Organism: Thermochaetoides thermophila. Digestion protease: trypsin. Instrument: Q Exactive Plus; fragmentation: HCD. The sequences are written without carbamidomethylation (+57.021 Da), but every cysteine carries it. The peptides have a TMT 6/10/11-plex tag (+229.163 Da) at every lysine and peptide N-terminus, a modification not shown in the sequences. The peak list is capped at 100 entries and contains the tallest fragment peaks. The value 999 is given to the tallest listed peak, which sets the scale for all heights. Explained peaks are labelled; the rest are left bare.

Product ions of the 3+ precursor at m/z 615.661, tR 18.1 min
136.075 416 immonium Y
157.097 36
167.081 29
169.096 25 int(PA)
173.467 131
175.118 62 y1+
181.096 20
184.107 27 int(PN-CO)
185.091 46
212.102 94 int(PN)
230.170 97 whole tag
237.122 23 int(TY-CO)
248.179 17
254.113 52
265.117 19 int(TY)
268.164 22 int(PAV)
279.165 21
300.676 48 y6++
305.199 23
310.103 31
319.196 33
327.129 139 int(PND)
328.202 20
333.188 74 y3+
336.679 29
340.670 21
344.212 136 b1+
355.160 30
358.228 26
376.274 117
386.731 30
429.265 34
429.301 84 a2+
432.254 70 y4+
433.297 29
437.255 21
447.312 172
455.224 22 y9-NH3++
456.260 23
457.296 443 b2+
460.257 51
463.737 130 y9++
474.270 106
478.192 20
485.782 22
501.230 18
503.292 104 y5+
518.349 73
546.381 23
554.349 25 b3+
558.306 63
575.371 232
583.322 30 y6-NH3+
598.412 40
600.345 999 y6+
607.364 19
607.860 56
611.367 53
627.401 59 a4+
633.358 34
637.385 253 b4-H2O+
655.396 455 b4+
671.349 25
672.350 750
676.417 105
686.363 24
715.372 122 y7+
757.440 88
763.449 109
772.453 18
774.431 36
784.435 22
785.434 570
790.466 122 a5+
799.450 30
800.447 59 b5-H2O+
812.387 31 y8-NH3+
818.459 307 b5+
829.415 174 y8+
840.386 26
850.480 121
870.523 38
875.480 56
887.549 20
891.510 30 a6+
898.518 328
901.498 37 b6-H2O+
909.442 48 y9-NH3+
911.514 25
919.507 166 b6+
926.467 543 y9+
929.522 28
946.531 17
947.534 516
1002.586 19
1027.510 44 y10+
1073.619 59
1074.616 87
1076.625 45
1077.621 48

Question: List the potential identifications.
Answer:
1. NLPTYTPNDPAVASR [firm, 99%]
Probable second peptide in the scan: DNNLLGK/2 at m/z 616.37, with 376.274 is y1+, 433.297 is y2+, 546.381 is y3+, 686.363 is b4+, 799.450 is b5+, 887.549 is y6+